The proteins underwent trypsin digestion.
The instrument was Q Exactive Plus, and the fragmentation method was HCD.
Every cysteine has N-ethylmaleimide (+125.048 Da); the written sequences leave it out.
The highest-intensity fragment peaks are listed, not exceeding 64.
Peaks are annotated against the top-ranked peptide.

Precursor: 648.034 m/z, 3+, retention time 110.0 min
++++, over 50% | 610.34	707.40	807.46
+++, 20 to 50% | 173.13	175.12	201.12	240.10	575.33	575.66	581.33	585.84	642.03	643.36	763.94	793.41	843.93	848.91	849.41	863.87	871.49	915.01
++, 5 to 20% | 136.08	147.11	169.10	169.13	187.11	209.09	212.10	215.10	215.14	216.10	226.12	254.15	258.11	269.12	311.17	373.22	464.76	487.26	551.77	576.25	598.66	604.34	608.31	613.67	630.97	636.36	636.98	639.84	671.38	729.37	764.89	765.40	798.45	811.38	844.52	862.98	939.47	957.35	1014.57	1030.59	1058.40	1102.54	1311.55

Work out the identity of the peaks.
- 175.12: y1 +R
- 373.22: y3 +PT
- 487.26: y4 +N
- 671.38: y6 +AL
- 1014.57: y9 +PFV
- 585.84: y10 2+ +R
- 643.36: y11 2+ +D
- 707.40: y12 2+ +K
- 763.94: y13 2+ +L
- 807.46: y14 2+ +S
- 871.49: y15 2+ +Q
- 581.33: y15 3+
- 915.01: y16 2+ +S
- 610.34: y16 3+
- 201.12: b2 +LS
- 464.76: b8 2+
- 636.36: b11 2+ +PFV
- 798.45: y14-H2O 2+
- 862.98: y15-NH3 2+
- 311.17: b3-H2O
- 173.13: a2
- 642.03: p-H2O 3+
- 212.10: int. NP
- 216.10: int. SQ

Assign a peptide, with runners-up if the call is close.
#1 LSQSLKDRPFVALNPTR (prob. 0.99)